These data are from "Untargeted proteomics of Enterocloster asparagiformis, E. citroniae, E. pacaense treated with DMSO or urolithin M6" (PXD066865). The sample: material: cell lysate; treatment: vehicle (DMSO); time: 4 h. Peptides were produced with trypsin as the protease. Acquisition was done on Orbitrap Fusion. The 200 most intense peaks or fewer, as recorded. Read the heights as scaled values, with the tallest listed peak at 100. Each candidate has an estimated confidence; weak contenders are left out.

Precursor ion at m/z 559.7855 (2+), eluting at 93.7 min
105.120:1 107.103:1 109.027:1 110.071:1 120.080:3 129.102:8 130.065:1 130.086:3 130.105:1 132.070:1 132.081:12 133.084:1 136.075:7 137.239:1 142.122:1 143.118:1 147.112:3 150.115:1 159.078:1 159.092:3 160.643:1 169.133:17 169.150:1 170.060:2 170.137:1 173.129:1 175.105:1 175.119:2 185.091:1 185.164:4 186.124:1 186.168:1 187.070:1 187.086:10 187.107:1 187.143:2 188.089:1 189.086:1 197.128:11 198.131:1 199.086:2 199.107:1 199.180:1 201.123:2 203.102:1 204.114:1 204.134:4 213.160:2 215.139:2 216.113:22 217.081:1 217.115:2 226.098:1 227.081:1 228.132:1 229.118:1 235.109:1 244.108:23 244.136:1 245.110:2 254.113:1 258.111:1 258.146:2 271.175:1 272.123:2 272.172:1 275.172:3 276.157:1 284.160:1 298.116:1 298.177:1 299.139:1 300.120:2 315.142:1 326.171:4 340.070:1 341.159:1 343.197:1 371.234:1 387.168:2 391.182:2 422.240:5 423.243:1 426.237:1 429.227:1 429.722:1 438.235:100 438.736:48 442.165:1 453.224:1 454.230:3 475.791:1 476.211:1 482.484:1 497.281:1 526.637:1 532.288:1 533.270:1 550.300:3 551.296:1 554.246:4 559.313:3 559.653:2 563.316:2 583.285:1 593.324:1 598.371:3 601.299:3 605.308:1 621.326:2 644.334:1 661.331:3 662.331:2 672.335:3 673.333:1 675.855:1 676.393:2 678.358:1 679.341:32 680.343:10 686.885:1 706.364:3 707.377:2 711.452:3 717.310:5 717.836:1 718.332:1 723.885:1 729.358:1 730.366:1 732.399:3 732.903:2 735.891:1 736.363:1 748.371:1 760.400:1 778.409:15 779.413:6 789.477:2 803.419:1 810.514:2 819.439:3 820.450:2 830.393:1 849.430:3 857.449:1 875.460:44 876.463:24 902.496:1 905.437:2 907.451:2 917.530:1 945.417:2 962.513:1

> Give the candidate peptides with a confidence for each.
GWPVEQFAGK [very strong, 99%]

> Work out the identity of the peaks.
{"147.112": "y1", "204.134": "y2", "275.172": "y3", "422.240": "y4", "550.300": "y5", "679.341": "y6", "778.409": "y7", "875.460": "y8", "438.235": "y8++", "244.108": "b2", "341.159": "b3", "129.102": "y1-H2O", "130.086": "y1-NH3", "186.124": "y2-H2O", "187.107": "y2-NH3", "258.146": "y3-NH3", "533.270": "y5-NH3", "661.331": "y6-H2O", "760.400": "y7-H2O", "857.449": "y8-H2O", "429.227": "y8-H2O++", "429.722": "y8-NH3++", "226.098": "b2-H2O", "216.113": "a2", "169.133": "internal-PV-CO", "197.128": "internal-PV", "201.123": "internal-VE-CO", "229.118": "internal-VE", "258.111": "internal-EQ", "326.171": "internal-PVE", "454.230": "internal-PVEQ", "476.211": "internal-EQFA", "601.299": "internal-PVEQF", "672.335": "internal-PVEQFA", "120.080": "Imm-F", "159.092": "Imm-W", "130.105": "y1-H2O iso1", "170.137": "internal-PV-CO iso1", "198.131": "internal-PV iso1", "217.115": "a2 iso1", "245.110": "b2 iso1", "423.243": "y4 iso1", "438.736": "y8++ iso1", "662.331": "y6-H2O iso1", "673.333": "internal-PVEQFA iso1", "680.343": "y6 iso1", "779.413": "y7 iso1", "876.463": "y8 iso1"}
Looks chimeric with: IKDTYLDLYYDEK, charge 3, m/z 560.28; its peaks: y2 276.157, y3 391.182, y4 554.246, b5 621.326, y5 717.310, y6 830.393, b7 849.430, y7 945.417, b8 962.513